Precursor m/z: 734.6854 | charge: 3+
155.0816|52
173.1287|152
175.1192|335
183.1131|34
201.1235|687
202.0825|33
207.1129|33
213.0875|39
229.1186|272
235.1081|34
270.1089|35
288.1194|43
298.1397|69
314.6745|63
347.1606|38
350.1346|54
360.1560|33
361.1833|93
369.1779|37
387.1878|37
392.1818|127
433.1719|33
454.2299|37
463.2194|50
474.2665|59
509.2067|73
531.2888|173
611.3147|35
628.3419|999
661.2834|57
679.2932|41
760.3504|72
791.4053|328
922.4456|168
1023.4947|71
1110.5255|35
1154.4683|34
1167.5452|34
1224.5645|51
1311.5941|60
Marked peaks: 175.1192 (y1 +R), 361.1833 (y3 +AD), 474.2665 (y4 +I), 531.2888 (y5 +G), 628.3419 (y6 +P), 314.6745 (y6 2+), 791.4053 (y7 +Y), 922.4456 (y8 +M), 1023.4947 (y9 +T), 1110.5255 (y10 +S), 1167.5452 (y11 +G), 1224.5645 (y12 +G), 1311.5941 (y13 +S), 229.1186 (b2 +DL), 392.1818 (b3 +Y), 463.2194 (b4 +A), 679.2932 (b6 +N[Deamidated]T), 611.3147 (y6-NH3), 661.2834 (b6-H2O), 760.3504 (b7-H2O), 201.1235 (a2), 155.0816 (PG internal), 202.0825 (SGG internal), 207.1129 (YA-CO internal), 235.1081 (YA internal), 270.1089 (AN[Deamidated]T-H2O internal), 288.1194 (AN[Deamidated]T internal), 350.1346 (YAN[Deamidated] internal), 387.1878 (AN[Deamidated]TV internal), 454.2299 (PGIAD internal)
Call: DLYAN[Deamidated]TVLSGGSTMYPGIADR (0.95)
Modifications: deamidation on N5
Formula: C95H148N24O34S
Monoisotopic mass: 2201.0310 Da
Precursor mass error: +1.5 ppm
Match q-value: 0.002
Measured neutral mass: 2201.034 Da

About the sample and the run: Protease used: trypsin. Measured on Q Exactive.